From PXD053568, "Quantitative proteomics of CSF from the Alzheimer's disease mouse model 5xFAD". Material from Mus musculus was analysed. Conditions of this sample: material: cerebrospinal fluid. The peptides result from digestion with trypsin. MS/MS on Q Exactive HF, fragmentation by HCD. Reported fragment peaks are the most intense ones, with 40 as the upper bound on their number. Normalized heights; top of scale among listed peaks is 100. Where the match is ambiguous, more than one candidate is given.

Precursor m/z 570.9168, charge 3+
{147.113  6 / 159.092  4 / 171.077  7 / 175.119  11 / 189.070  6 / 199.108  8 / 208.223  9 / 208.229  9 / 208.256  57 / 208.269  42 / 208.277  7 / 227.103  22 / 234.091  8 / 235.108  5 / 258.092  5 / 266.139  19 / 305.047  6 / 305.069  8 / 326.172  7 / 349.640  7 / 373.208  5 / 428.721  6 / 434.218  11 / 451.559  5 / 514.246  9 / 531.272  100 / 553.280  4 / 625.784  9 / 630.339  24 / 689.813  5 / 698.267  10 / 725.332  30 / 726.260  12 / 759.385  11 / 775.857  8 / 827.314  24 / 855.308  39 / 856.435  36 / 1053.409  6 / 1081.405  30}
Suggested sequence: C[Carbamidomethyl]TAQGWEPEVPC[Carbamidomethyl]VR and a sodium ion in place of a proton (+21.982 Da), position not fixed by the fragments
Estimated confidence: highly likely, 90%
Observed mass: 1709.729 Da
Assigned peaks: y1 175.119, y3 434.218, y4 531.272, y4^2 266.139, y5 630.339, y6 759.385, y7 856.435, y7^2 428.721, y10^2 625.784, y11^2 689.813, y12^2 725.332, y13^2 775.857, b7 855.308, b9 1081.405, y4-NH3 514.246, a2 234.091, a7 827.314, a9 1053.409, int. PE-CO 199.108, int. PE 227.103, int. PC[Carbamidomethyl] 258.092, int. PEV 326.172, imm W 159.092